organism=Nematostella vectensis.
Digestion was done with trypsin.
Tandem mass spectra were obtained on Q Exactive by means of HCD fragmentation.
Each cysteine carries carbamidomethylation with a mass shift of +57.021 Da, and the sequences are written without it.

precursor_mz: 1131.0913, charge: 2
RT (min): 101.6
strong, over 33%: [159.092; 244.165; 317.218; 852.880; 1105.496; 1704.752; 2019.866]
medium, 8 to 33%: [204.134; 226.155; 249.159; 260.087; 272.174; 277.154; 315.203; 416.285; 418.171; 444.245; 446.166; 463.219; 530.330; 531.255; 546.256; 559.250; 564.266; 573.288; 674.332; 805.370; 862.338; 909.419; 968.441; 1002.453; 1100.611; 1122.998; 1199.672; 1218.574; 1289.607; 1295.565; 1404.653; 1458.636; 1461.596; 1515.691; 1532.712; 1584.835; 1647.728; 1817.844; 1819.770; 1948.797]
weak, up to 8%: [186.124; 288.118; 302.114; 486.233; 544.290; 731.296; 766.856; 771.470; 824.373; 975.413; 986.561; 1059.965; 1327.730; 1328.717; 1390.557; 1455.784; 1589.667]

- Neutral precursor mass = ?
  Neutral mass: 2260.168 Da; formula: (m/z − 1.00728) × 2.

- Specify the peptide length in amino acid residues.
  Number of residues: 20.

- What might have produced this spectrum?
  1) IYADTIEQQVNSQQLNVLGK	99%

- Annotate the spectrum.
  204.134 y2+
317.218 y3+
416.285 y4+
530.330 y5+
771.470 y7+
986.561 y9+
1100.611 y10+
1199.672 y11+
1327.730 y12+
1455.784 y13+
1584.835 y14+
277.154 b2+
463.219 b4+
564.266 b5+
186.124 y2-H2O+
546.256 b5-H2O+
249.159 a2+
288.118 int(ADT)

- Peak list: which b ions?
  b2, b4 and b5.

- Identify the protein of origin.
  Succinate dehydrogenase assembly factor 3, mitochondrial (acn9, A7S1H9), residues 60 to 79.

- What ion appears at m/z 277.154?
  m/z: 277.154 | Ion: b2+ | Description: the first 2 residues (IY), charge 1+

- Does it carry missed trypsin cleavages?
  None present.